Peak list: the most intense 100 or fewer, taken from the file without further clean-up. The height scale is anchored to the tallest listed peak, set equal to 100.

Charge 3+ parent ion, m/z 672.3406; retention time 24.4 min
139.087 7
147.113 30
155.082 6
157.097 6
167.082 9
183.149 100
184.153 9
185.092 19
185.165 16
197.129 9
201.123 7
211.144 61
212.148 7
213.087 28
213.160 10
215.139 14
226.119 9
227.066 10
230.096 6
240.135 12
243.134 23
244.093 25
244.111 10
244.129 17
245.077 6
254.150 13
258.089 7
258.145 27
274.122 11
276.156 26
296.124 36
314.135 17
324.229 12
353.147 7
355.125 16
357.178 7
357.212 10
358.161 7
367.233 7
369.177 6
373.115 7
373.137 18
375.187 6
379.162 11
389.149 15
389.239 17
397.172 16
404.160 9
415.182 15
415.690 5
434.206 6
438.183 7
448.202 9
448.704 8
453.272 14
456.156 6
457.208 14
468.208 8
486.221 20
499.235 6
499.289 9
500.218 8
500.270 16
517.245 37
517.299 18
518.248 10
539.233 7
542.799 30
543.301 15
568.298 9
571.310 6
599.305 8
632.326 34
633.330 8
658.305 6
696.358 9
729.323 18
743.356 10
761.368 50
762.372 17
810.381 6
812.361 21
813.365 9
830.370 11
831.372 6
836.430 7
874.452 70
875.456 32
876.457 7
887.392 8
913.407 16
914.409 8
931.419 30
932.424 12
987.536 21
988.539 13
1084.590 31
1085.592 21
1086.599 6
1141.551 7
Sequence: KDLC[Carbamidomethyl]PDTTPLLEDQIEK (confident, 99%)
Formula: C86H143N21O32S | Theoretical neutral mass: 2013.9929 Da | Error: +3.5 ppm | Matched intensity: 83% | Bonds covered: 14 of 16 | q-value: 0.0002 | Measured neutral mass: 2014.000 Da
Annotation: 147.113 y1, 276.156 y2, 389.239 y3, 517.299 y4, 632.326 y5, 761.368 y6, 874.452 y7, 987.536 y8, 1084.590 y9, 542.799 y9++, 244.129 b2, 357.212 b3, 517.245 b4, 729.323 b6, 830.370 b7, 415.690 b7++, 931.419 b8, 1141.551 b10, 258.145 y2-H2O, 499.289 y4-H2O, 500.270 y4-NH3, 743.356 y6-H2O, 226.119 b2-H2O, 499.235 b4-H2O, 500.218 b4-NH3, 812.361 b7-H2O, 913.407 b8-H2O, 457.208 b8-H2O++, 183.149 int. PL-CO, 185.092 int. PD-CO, 211.144 int. PL, 213.087 int. PD, 215.139 int. LE-CO, 227.066 int. ED-H2O, 230.096 int. C[Carbamidomethyl]P-CO, 243.134 int. LE, 244.093 int. DQ, 245.077 int. ED, 258.089 int. C[Carbamidomethyl]P, 274.122 int. LC[Carbamidomethyl], 296.124 int. PDT-H2O, 314.135 int. PDT, 324.229 int. PLL, 355.125 int. EDQ-H2O, 357.178 int. DQI, 358.161 int. LED, 373.115 int. C[Carbamidomethyl]PD, 373.137 int. EDQ, 389.149 int. DLC[Carbamidomethyl], 415.182 int. PDTT, 453.272 int. PLLE, 486.221 int. LEDQ, 568.298 int. PLLED, 696.358 int. PLLEDQ, 184.153 int. PL-CO isotope, 212.148 int. PL isotope, 518.248 b4 isotope, 543.301 y9++ isotope, 633.330 y5 isotope, 762.372 y6 isotope, 813.365 b7-H2O isotope, 831.372 b7 isotope, 875.456 y7 isotope, 876.457 y7 2nd isotope, 914.409 b8-H2O isotope, 932.424 b8 isotope, 988.539 y8 isotope, 1085.592 y9 isotope, 1086.599 y9 2nd isotope

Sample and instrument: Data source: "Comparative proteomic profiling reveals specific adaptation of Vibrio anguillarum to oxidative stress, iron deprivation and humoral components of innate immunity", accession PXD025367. The sample: organism: Vibrio anguillarum. The proteins were cleaved with trypsin. These are HCD spectra acquired on Q Exactive.